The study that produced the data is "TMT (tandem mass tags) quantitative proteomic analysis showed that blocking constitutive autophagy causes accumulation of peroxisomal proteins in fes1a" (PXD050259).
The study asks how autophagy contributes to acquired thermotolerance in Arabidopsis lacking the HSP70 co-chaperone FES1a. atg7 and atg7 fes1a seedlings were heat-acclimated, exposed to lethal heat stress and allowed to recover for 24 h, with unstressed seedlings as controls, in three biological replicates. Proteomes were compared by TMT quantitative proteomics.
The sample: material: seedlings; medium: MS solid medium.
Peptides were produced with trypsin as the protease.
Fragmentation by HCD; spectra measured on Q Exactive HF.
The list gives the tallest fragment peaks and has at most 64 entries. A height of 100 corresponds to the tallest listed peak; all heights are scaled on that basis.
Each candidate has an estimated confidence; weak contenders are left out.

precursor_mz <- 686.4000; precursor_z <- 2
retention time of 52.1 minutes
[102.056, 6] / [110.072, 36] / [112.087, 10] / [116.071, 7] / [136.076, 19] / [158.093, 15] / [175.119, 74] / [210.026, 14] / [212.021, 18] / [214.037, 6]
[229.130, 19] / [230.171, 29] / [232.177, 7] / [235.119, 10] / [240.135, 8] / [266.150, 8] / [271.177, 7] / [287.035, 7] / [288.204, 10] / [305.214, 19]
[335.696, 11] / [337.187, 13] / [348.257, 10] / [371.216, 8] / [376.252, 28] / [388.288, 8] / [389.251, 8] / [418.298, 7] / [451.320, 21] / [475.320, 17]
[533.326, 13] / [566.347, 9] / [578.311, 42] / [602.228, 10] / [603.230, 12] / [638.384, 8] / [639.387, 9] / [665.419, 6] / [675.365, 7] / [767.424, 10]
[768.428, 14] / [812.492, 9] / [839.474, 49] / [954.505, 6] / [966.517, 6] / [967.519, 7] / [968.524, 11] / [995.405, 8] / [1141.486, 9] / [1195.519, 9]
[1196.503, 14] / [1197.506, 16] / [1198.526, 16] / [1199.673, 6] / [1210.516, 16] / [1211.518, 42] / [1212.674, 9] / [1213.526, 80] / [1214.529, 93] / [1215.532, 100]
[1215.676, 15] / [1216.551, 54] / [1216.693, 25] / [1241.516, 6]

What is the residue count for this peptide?
The peptide has 9 residues.

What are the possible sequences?
(tmtpro)-IDHALETIR (secure, 99%)

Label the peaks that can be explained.
102.056 [immonium E]; 110.072 [immonium H]; 112.087 [immonium R-17]; 158.093 [y1-17]; 175.119 [y1]; 271.177 [y2-17]; 288.204 [y2]; 305.214 [cleaved tag]; 371.216 [b4^2]; 389.251 [y3]; 418.298 [b1]; 533.326 [b2]; 839.474 [y7]; 954.505 [y8]

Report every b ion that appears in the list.
b1, b2 and b4.

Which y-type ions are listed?
y1, y2, y3, y7 and y8.

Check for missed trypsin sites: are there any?
Missed cleavages: none.